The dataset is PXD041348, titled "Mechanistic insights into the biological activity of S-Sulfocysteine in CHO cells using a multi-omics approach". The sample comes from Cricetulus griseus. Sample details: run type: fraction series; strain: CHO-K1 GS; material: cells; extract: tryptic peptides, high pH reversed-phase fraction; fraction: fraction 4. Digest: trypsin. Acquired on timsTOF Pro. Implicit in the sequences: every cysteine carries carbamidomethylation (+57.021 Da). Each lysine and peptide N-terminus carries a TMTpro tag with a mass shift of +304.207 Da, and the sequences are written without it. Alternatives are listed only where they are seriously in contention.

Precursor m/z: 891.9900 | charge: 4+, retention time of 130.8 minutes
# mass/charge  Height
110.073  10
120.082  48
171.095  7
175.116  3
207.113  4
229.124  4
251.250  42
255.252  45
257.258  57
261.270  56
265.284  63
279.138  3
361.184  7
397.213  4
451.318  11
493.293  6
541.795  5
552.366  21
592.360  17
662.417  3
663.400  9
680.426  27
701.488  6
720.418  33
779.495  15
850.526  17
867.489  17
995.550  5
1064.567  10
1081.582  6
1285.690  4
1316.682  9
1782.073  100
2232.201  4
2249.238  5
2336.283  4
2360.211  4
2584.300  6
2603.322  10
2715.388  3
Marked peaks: 451.318: y1 +K, 552.366: y2 +T, 680.426: y3 +Q, 779.495: y4 +V, 850.526: y5 +A, 2249.238: y18, 2336.283: y19 +S, 1285.690: y21(2+) +SF, 493.293: b2 +TS, 592.360: b3 +V, 720.418: b4 +Q, 867.489: b5 +F, 995.550: b6 +Q, 1316.682: b9 +SFS, 2360.211: b19, 2715.388: b22 +NQL, 662.417: y3-18, 663.400: y3-17, 1064.567: b7-18, 2584.300: b21-18, 110.073: Imm-H, 120.082: Imm-F
Candidate: TSVQFQSFSPTVVHPGDLQNQLAVQTK
Estimated probability: 99%
Formula: C147[13C]14H256N38[15N]4O48 | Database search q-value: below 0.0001 | Order taken from the database: T1-S2, S7-F8, P10-Q19, N20-L22